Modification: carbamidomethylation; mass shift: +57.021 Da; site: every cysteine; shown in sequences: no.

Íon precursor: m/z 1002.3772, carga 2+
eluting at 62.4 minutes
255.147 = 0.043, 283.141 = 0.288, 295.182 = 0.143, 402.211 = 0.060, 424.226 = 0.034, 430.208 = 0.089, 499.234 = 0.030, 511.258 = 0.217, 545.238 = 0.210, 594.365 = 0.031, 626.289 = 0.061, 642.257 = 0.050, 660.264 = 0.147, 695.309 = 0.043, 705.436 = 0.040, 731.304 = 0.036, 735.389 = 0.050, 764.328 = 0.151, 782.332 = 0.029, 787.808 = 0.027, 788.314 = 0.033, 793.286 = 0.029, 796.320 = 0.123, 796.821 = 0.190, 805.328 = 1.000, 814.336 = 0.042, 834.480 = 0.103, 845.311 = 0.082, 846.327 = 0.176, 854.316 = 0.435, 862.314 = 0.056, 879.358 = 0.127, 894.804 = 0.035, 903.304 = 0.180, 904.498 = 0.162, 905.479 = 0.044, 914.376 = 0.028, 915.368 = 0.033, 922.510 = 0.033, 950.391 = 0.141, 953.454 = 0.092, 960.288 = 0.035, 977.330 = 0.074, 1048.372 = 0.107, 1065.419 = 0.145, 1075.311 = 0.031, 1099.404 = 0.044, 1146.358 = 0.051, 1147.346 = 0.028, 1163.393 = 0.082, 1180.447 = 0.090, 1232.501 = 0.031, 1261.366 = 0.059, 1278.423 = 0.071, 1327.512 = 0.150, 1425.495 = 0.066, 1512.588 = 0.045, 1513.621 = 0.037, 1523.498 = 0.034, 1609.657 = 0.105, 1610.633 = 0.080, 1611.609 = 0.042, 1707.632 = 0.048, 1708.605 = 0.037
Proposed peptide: VVPGQFDDADS[+79.9663]S[+79.9663]DSENR[+6.0201] - 99%
Modifications: phosphorylation on S11, phosphorylation on S12 and a heavy SILAC label on R17
Formula: C68[13C]6H114N22O39P2
Calculated monoisotopic mass: 2002.7290 Da
Protein: Serine/threonine-protein kinase RIO1 (RIOK1, Q9BRS2)
Position in protein: 11-27
Species: Homo sapiens
Precursor neutral mass: 2002.740 Da
Order taken from the database: P3-D7, N16-R17
Fragment annotation: 295.182 [y2], 424.226 [y3], 511.258 [y4], 626.289 [y5], 793.286 [y6], 960.288 [y7], 1075.311 [y8], 1146.358 [y9], 1261.366 [y10], 903.304 [y15 2+], 695.309 [y6-H3PO4], 862.314 [y7-H3PO4], 977.330 [y8-H3PO4], 1048.372 [y9-H3PO4], 1163.393 [y10-H3PO4], 1278.423 [y11-H3PO4], 1425.495 [y12-H3PO4], 1707.632 [y15-H3PO4], 854.316 [y15-H3PO4 2+], 894.804 [y15-NH3 2+], 1611.609 [b15-H3PO4], 283.141 [internal-PGQ], 430.208 [internal-PGQF], 545.238 [internal-PGQFD], 660.264 [internal-PGQFDD]

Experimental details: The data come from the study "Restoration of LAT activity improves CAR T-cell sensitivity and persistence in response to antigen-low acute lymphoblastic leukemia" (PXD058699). The sample material stems from Homo sapiens. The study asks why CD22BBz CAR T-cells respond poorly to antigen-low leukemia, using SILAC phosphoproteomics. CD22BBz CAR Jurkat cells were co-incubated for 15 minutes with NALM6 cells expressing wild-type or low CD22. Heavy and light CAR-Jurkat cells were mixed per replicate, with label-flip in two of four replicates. Sample details: strain: Jurkat (CD22BBz CAR clone) co-incubated with NALM6; material: cells; time: 15 min co-incubation; extract: phosphopeptides (TiO2 and Fe-NTA enrichment); fraction: high pH fraction 6. Digest: trypsin. Instrument: Q Exactive HF-X, HCD.